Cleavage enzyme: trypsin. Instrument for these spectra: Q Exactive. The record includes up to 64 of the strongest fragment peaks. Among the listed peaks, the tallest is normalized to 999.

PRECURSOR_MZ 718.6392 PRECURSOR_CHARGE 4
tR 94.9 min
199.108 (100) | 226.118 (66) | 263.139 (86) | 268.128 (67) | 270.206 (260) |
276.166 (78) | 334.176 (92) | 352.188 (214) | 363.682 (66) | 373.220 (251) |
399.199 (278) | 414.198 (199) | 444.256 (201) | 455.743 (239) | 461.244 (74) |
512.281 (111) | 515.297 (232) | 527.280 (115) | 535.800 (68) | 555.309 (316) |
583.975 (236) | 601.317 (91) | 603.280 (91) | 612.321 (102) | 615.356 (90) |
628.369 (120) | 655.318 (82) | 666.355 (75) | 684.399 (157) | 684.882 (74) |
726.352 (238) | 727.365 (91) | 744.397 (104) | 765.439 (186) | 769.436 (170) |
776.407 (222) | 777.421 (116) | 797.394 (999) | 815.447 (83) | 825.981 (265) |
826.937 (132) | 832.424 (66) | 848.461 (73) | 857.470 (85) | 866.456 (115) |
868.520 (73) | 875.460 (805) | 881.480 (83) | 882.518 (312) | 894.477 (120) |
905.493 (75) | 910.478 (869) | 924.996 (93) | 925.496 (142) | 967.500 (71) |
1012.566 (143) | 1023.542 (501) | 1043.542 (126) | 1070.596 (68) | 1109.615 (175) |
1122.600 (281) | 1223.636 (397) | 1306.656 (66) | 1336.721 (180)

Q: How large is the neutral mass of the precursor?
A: 2870.528 Da, calculated as (m/z − 1.00728) × 4.

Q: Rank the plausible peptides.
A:
* IHADAFAALLVPTSQLTVEEHLAAPTR [99%]

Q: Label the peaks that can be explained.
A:
- 199.108: internal PT
- 276.166: y(2)
- 363.682: b(7)^2+
- 373.220: y(3)
- 399.199: b(8)^2+
- 414.198: internal PTSQ
- 444.256: y(4)
- 455.743: b(9)^2+
- 512.281: b(10)^2+
- 515.297: y(5)
- 527.280: internal PTSQL
- 583.975: y(16)^3+
- 612.321: y(11)^2+
- 628.369: y(6)
- 655.318: b(6)
- 726.352: b(7)
- 765.439: y(7)
- 776.407: y(14)^2+
- 797.394: b(8)
- 826.937: y(15)^2+
- 866.456: y(16)-H2O^2+
- 875.460: y(16)^2+
- 894.477: y(8)
- 910.478: b(9)
- 1122.600: y(10)
- 1223.636: y(11)
- 1336.721: y(12)

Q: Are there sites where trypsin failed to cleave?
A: It has none.

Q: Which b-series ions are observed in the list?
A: b6, b7, b8, b9 and b10.

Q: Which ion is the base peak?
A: Peak at m/z 797.394, assigned b(8): the first 8 residues (IHADAFAA), charge 1+.

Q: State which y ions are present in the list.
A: y2, y3, y4, y5, y6, y7, y8, y10, y11, y12, y14, y15 and y16.